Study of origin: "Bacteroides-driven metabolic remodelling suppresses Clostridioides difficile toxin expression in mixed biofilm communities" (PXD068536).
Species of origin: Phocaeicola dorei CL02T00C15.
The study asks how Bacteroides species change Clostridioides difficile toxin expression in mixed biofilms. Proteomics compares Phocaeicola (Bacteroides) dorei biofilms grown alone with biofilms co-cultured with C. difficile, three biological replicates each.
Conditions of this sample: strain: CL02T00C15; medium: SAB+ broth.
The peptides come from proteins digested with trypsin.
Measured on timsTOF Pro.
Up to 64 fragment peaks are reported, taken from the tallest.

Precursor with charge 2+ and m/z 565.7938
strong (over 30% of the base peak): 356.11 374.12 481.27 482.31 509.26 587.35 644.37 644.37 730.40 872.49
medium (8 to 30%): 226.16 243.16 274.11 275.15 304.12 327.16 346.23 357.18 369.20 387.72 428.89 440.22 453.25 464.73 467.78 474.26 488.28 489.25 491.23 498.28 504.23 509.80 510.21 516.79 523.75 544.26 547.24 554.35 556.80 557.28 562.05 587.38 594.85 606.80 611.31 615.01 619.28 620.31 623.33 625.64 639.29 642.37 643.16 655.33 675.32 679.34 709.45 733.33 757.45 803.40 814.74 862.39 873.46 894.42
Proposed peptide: EEDLGLEGLR (prob. 90%)
Mods: none
Elemental formula: C47H79N13O19
Calculated monoisotopic mass: 1129.5615 Da
Error: +10.2 ppm
Bond coverage: 5 of 9
Observed mass: 1129.573 Da
Stretches of unproven order: E7-R10
Identified fragments:
| m/z | ion |
|---|---|
| 644.37 | y6 |
| 587.35 | y5 |
| 872.49 | y8 |
| 356.11 | b3-18 |
| 374.12 | b3 |
| 757.45 | y7 |
| 557.28 | prec-17(2+) |
| 357.18 | int GLEG |
| 639.29 | b6-18 |
| 474.26 | y4 |